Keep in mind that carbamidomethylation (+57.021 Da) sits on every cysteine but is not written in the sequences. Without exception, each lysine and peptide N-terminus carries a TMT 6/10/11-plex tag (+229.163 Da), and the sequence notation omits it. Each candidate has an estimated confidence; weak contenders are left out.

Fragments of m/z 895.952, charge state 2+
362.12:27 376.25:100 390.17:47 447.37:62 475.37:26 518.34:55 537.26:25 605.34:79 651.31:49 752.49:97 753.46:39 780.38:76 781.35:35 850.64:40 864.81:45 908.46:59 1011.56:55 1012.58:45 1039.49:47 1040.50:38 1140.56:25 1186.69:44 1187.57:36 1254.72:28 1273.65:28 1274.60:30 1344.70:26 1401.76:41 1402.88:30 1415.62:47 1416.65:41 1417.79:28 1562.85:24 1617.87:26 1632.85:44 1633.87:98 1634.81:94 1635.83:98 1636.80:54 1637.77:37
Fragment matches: {"376.25": "y1", "752.49": "y5", "605.34": "y4", "780.38": "b4", "447.37": "y2", "908.46": "b5", "1011.56": "y7", "518.34": "y3", "651.31": "b3", "390.17": "b1", "1415.62": "b10", "1039.49": "b6", "1012.58": "y7 M+1", "1401.76": "y10", "1416.65": "b10 M+1", "753.46": "y5 M+1", "1040.50": "b6 M+1", "781.35": "b4 M+1", "1402.88": "y10 M+1", "1273.65": "b8", "1254.72": "y9", "362.12": "a1", "1344.70": "b9", "1140.56": "y8", "537.26": "b2"}
Best candidate: CFNEQMFSAAK
Match probability: 99%
Other contenders: none close
Modified residues: only the fixed ones
Molecular formula: C73[13C]8H125N17[15N]2O22S2
Explained intensity: 62%
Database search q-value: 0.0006
Order taken from the database: none

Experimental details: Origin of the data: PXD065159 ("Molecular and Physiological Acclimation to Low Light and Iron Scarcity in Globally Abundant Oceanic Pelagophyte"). Source species: Pelagomonas calceolata. The sample: strain: CCMP1756; material: cells; medium: Aquil synthetic seawater; mixed conditions: iron replete, deplete and resupply at high and low light, day and night, plus pooled reference; fraction: 4. Proteins were digested with trypsin. The instrument was LTQ Orbitrap Velos, and the fragmentation method was CID. Fragment masses are of low resolution, good to about 0.5 m/z.